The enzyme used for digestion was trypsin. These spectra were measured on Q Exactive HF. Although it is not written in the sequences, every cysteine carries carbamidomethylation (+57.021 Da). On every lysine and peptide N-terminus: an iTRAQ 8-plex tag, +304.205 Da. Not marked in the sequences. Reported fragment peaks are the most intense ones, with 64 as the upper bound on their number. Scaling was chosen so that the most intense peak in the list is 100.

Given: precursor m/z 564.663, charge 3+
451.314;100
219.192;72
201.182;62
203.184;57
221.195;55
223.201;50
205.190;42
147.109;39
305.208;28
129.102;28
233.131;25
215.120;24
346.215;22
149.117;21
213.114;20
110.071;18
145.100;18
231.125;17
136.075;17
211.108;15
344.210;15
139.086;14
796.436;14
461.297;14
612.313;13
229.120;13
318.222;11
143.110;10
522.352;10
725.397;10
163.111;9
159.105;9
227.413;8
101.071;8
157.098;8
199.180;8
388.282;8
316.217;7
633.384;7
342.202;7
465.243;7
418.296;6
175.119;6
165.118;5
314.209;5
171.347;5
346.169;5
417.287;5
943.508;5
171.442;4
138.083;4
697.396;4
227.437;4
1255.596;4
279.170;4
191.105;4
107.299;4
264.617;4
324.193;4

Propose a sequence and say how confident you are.
CFLAFVQAK (99%)

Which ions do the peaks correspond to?
451.314 [y1]; 796.436 [b4]; 612.313 [b2]; 522.352 [y2]; 725.397 [b3]; 101.071 [Imm-Q]; 633.384 [y3-17]; 465.243 [b1]; 943.508 [b5]; 697.396 [a3]

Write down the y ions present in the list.
y1 and y2.

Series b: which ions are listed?
b1, b2, b3, b4 and b5.

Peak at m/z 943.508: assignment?
That's b5 at m/z 943.508, in other words the first 5 residues (CFLAF), charge 1+.